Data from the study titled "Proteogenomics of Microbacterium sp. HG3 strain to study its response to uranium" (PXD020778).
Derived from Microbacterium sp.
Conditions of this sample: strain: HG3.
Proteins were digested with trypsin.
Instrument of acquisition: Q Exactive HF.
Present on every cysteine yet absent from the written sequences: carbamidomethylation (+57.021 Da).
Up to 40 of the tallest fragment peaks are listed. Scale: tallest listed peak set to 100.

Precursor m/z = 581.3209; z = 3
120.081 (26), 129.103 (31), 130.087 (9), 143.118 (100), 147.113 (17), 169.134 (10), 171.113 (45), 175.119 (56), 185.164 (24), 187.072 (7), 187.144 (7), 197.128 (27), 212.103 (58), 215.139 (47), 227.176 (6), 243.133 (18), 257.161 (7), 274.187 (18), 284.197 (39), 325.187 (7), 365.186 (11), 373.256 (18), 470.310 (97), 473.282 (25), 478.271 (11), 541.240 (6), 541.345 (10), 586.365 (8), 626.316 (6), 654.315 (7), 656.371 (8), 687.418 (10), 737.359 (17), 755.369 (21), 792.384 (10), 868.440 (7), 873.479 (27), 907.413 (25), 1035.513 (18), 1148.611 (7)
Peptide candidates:
- GLLVPNIKDAQDLSMK (99%)
Mods: none
Precursor mass error: -2.0 ppm
Matched intensity: 36%
Bond coverage: 9 of 15
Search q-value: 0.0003
Observed mass: 1740.941 Da
Matched peaks: 129.103 [y1-H2O], 130.087 [y1-NH3], 143.118 [a2], 147.113 [y1], 171.113 [b2], 284.197 [b3], 325.187 [int PNI], 365.186 [y3], 478.271 [y4], 792.384 [y7], 907.413 [y8], 1035.513 [y9], 1148.611 [y10]
Probable co-eluting peptide: DRPDGLTLGETIQGLR/3 at m/z 580.98, with 175.119 [y1], 473.282 [y4], 541.240 [b5], 586.365 [y5], 687.418 [y6], 755.369 [b7], 873.479 [y8]